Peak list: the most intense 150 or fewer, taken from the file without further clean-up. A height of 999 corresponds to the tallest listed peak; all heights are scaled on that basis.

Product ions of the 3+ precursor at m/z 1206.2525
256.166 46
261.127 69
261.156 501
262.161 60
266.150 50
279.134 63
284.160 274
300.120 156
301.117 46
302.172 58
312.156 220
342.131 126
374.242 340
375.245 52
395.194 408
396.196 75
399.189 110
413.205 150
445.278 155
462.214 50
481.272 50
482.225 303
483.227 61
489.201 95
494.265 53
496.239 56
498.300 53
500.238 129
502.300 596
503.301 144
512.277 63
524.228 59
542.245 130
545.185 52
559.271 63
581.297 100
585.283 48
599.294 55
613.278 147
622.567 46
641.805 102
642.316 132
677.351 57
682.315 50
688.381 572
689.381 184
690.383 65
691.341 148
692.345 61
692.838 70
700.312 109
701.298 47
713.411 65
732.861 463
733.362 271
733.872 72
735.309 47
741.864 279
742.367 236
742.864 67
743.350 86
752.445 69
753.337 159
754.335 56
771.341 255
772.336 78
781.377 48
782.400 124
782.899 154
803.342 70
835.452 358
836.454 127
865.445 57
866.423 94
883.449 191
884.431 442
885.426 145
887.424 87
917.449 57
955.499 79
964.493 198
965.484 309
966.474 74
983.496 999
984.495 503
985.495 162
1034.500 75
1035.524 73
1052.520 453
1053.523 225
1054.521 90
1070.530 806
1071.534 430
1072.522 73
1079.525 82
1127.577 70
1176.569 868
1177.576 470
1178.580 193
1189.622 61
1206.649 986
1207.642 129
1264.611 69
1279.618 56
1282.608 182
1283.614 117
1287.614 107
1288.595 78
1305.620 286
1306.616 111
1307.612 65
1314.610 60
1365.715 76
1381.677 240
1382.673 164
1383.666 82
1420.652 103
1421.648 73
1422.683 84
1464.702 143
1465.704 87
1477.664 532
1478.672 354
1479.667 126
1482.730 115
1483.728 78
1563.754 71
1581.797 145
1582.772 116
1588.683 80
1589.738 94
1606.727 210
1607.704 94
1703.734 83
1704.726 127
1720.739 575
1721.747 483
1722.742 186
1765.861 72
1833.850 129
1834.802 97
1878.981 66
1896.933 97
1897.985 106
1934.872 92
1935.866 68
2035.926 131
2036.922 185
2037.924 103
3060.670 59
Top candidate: EFGAHASALVSPDVTVTTINEGDEPDEFWGALGGK
Reliability: high
Formula: C160H238N40O56; Theoretical neutral mass: 3615.7005 Da; Bond coverage: 27 of 34; Neutral mass: 3615.736 Da; Order not fixed by the main ion series: E1-H5, P12-D13, G33-K35
Peak identities:
m/z 983.496: b10+
m/z 1176.569: y11+
m/z 1070.530: b11+
m/z 502.300: y6+
m/z 1720.739: y16+
m/z 688.381: y7+
m/z 1477.664: y14+
m/z 984.495: b10+ isotope
m/z 261.156: y3+
m/z 1721.747: y16+ isotope
m/z 1177.576: y11+ isotope
m/z 732.861: b15-H2O++
m/z 1052.520: b11-H2O+
m/z 884.431: b9+
m/z 1071.534: b11+ isotope
m/z 835.452: y8+
m/z 1478.672: y14+ isotope
m/z 374.242: y4+
m/z 965.484: b10-H2O+
m/z 1305.620: y12+
m/z 741.864: b15++
m/z 284.160: internal VSP
m/z 733.362: b15-H2O++ isotope
m/z 771.341: b8+
m/z 1381.677: b14+
m/z 742.367: b15++ isotope
m/z 1053.523: b11-H2O+ isotope
m/z 312.156: internal PDV
m/z 1606.727: y15+
m/z 964.493: y9+
m/z 1178.580: y11+ 2nd isotope
m/z 883.449: b18-H2O++
m/z 1722.742: y16+ 2nd isotope
m/z 2036.922: y19+ isotope
m/z 689.381: y7+ isotope
m/z 1282.608: b13+
m/z 1382.673: b14+ isotope
m/z 985.495: b10+ 2nd isotope
m/z 753.337: b8-H2O+
m/z 300.120: internal SPD
m/z 445.278: y5+
m/z 782.899: b16-H2O++ isotope
m/z 413.205: internal PDVT
m/z 691.341: b14++
m/z 613.278: b6+
m/z 885.426: b9+ isotope
m/z 1581.797: b16+
m/z 503.301: y6+ isotope
m/z 1464.702: b15-H2O+
m/z 2035.926: y19+
m/z 542.245: b5+
m/z 1833.850: y17+
m/z 1704.726: y16-NH3+ isotope
m/z 836.454: y8+ isotope
m/z 1479.667: y14+ 2nd isotope
m/z 342.131: internal DEP
m/z 782.400: b16-H2O++
m/z 1283.614: b13+ isotope
m/z 1482.730: b15+
m/z 1306.616: y12+ isotope
m/z 399.189: internal VSPD
m/z 700.312: b7+
m/z 1287.614: y12-H2O+
m/z 2037.924: y19+ 2nd isotope
m/z 1420.652: y13+
m/z 641.805: b13++
m/z 489.201: internal PDEF
m/z 866.423: b9-H2O+
m/z 1934.872: y18+
m/z 1054.521: b11-H2O+ 2nd isotope
m/z 1465.704: b15-H2O+ isotope
m/z 743.350: a8+
m/z 1703.734: y16-NH3+
m/z 1383.666: b14+ 2nd isotope
m/z 1079.525: y10+
m/z 1588.683: y15-H2O+
m/z 955.499: a10+
m/z 1483.728: b15+ isotope
m/z 1288.595: y12-NH3+
m/z 1421.648: y13+ isotope
m/z 1765.861: b18-H2O+
m/z 1563.754: b16-H2O+
m/z 1264.611: b13-H2O+
m/z 1935.866: y18+ isotope
m/z 742.864: b15++ 2nd isotope
m/z 1878.981: b19-H2O+
m/z 1307.612: y12+ 2nd isotope
m/z 690.383: y7+ 2nd isotope
m/z 512.277: internal PDVTV
m/z 262.161: y3+ isotope
m/z 524.228: b5-H2O+
m/z 302.172: internal TVT
m/z 754.335: b8-H2O+ isotope
m/z 375.245: y4+ isotope
m/z 266.150: internal VSP-H2O
m/z 462.214: internal FWGA
m/z 585.283: a6+
m/z 301.117: internal NEG

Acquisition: Proteolysis: trypsin. The peptides were measured on Q Exactive HF.